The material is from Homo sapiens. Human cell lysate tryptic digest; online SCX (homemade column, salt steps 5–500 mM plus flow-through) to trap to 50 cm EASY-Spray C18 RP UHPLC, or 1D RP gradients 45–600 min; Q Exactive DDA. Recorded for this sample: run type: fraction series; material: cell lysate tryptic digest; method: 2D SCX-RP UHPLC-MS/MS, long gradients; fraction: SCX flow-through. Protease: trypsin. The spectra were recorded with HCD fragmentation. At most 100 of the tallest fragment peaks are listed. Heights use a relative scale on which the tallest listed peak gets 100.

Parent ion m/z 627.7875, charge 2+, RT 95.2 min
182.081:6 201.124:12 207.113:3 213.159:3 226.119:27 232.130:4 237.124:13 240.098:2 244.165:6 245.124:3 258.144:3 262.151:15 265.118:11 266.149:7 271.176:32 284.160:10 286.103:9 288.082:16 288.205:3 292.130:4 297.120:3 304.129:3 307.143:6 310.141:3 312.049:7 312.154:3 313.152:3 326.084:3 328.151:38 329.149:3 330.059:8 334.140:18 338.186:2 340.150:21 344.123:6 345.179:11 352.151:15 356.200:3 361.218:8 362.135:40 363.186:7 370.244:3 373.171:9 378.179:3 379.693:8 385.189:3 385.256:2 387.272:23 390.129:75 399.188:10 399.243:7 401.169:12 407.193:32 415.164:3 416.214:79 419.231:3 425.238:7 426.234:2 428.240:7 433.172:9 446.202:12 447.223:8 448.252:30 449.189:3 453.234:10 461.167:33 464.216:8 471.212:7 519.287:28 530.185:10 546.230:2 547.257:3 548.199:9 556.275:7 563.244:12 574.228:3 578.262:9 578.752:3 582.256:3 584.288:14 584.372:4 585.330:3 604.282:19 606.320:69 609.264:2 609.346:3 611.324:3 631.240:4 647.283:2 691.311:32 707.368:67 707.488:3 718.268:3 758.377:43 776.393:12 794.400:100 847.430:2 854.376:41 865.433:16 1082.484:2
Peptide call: (pyro)-QDYASTSASVSR (confidence 99%)
Mods: cyclisation to pyroglutamate on the N-terminus | Error: +6.4 ppm | Backbone bonds with an ion: 8 of 11 | Protein: SLAIN motif-containing protein 1 (SLAIN1, Q8ND83) | Residues the ladder does not order: Q1-Y3, S11-R12
What each peak is: 245.124 y2-NH3, 258.144 internal-ASV, 262.151 y2, 345.179 y7-H2O++, 361.218 y3, 362.135 a3, 390.129 b3, 433.172 a4, 448.252 y4, 461.167 b4, 519.287 y5, 530.185 b5-H2O, 548.199 b5, 606.320 y6, 631.240 b6-H2O, 707.368 y7, 718.268 b7-H2O, 776.393 y8-H2O, 794.400 y8, 847.430 y9-H2O, 865.433 y9